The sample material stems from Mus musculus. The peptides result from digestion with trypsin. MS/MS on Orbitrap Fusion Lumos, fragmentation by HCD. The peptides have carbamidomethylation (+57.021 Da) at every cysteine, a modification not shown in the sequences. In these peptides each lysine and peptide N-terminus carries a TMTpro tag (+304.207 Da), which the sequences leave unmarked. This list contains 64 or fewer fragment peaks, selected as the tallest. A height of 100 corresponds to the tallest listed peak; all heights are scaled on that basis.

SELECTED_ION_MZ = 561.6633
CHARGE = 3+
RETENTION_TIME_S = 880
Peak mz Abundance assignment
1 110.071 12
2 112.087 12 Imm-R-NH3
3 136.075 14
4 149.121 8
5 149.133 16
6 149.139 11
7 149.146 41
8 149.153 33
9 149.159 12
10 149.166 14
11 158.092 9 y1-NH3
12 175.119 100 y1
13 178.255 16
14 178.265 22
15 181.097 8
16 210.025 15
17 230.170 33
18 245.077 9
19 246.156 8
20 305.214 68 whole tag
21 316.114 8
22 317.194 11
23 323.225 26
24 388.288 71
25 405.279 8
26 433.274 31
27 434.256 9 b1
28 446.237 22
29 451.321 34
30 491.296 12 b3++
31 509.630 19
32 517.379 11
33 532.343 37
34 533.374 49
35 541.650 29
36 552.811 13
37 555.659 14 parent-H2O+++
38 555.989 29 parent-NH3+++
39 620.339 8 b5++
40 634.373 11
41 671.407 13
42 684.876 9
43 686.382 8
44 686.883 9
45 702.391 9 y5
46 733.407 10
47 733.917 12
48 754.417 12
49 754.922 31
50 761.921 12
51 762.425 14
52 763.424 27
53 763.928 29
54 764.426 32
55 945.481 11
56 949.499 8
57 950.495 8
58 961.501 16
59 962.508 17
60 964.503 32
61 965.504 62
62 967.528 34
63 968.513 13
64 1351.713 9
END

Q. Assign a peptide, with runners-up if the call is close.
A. EKDEELRR
Probability correct: 95%

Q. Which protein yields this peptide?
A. Septin-4 (Septin4, P28661), residues 455 to 462; the same sequence is also encoded elsewhere (other genes: 1).

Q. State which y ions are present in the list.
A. y1 and y5.

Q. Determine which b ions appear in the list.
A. b1, b3 and b5.